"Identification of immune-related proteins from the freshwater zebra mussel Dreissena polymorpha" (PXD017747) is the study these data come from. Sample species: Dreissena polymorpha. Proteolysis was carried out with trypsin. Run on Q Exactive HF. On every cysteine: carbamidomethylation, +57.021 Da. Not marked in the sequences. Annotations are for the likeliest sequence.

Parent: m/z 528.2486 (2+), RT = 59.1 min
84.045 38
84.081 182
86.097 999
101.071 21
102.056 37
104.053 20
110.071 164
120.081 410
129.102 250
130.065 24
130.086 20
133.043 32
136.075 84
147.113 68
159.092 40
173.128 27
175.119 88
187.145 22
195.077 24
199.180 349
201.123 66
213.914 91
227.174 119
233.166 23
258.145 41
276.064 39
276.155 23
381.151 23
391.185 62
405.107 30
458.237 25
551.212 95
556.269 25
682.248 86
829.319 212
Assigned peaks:
147.113 y1 +K
276.155 y2 +E
391.185 y3 +D
551.212 y4 +C
682.248 y5 +M
829.319 y6 +F
227.174 b2 +IL
129.102 y1-H2O
130.086 y1-NH3
258.145 y2-H2O
199.180 a2
276.064 int CD
405.107 int CDE
84.045 imm E-H2O
84.081 imm K-NH3
86.097 imm L/I
102.056 imm E
104.053 imm M
120.081 imm F
133.043 imm C(cam)
Proposed sequence: ILFMCDEK (confidence 99%)
Modified residues: only the fixed ones | Monoisotopic mass: 1054.4827 Da | Matched intensity: 81% | Bonds covered: 6 of 7 | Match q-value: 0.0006 | Measured neutral mass: 1054.483 Da | Order not fixed by the main ion series: none